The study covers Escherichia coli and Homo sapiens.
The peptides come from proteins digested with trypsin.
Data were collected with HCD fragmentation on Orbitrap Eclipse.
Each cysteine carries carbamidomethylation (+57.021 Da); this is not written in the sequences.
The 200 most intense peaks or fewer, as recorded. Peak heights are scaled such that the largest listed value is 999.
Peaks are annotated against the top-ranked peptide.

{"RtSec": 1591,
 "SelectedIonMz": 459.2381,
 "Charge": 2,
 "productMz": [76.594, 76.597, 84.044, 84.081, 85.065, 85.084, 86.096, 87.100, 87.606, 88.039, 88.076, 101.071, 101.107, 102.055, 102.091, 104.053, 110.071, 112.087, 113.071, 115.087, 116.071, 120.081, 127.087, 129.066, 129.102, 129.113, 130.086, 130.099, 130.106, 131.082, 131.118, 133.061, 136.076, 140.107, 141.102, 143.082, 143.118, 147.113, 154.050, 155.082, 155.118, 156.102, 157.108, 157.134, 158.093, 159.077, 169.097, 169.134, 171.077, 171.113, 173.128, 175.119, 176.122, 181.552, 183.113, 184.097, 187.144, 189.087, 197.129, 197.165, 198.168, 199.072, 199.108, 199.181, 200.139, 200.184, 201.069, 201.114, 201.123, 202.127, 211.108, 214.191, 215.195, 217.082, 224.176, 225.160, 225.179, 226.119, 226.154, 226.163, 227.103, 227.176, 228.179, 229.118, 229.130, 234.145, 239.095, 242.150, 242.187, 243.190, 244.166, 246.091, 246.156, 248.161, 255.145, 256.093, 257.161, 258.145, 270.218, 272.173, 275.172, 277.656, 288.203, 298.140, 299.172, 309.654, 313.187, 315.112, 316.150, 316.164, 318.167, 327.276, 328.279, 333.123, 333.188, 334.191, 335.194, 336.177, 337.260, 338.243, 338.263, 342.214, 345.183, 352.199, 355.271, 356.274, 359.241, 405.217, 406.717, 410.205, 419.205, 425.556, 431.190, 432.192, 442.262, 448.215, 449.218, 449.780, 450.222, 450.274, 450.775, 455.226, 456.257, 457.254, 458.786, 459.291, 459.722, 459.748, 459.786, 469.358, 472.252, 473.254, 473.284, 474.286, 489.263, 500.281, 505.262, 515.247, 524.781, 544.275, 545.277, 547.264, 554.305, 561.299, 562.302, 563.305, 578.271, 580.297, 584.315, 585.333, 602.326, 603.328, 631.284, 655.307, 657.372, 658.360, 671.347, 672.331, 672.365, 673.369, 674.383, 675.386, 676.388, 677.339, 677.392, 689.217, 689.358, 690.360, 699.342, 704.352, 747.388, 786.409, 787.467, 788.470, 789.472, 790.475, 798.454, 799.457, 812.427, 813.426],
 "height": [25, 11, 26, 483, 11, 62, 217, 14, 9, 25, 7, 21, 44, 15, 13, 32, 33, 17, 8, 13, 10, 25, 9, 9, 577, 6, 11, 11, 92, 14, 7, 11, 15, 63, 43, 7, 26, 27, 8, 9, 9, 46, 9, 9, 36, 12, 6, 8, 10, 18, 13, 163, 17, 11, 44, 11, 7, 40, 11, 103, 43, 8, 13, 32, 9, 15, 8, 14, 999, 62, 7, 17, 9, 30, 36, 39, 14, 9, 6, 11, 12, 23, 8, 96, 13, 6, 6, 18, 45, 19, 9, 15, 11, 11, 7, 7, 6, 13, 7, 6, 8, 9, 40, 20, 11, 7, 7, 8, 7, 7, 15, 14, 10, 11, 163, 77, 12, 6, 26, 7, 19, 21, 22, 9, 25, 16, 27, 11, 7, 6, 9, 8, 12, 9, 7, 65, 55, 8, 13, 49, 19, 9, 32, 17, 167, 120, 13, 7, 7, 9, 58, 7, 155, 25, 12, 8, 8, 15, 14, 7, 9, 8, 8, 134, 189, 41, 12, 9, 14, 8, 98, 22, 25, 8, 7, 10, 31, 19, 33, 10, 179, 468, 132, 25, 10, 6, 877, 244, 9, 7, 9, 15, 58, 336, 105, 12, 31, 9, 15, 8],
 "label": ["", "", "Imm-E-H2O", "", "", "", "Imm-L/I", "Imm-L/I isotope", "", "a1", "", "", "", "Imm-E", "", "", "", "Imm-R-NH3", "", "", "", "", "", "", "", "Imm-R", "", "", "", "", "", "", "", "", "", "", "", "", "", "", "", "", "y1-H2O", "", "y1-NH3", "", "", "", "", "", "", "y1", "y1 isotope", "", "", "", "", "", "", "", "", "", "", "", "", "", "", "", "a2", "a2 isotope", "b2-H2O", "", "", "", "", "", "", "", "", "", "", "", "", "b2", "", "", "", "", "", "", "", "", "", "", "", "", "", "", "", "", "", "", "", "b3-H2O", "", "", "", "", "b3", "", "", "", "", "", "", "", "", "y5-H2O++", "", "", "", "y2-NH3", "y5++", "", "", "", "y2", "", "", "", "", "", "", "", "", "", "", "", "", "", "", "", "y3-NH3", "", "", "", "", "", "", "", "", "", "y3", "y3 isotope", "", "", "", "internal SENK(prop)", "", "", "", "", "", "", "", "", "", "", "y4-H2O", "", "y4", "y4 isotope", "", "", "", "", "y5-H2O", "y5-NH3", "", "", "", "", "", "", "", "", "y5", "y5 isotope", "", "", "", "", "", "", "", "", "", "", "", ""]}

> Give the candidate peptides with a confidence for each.
  DISENK(prop)R - 0.90

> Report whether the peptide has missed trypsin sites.
None present.

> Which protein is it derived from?
Heat shock cognate 71 kDa protein (HSPA8, P11142, Homo sapiens), residues 252 to 258; it is shared, with other genes numbering 1.

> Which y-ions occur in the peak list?
y1, y2, y3, y4 and y5.

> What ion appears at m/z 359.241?
m/z 359.241 is due to y2, that is, the last 2 residues (KR), charge 1+.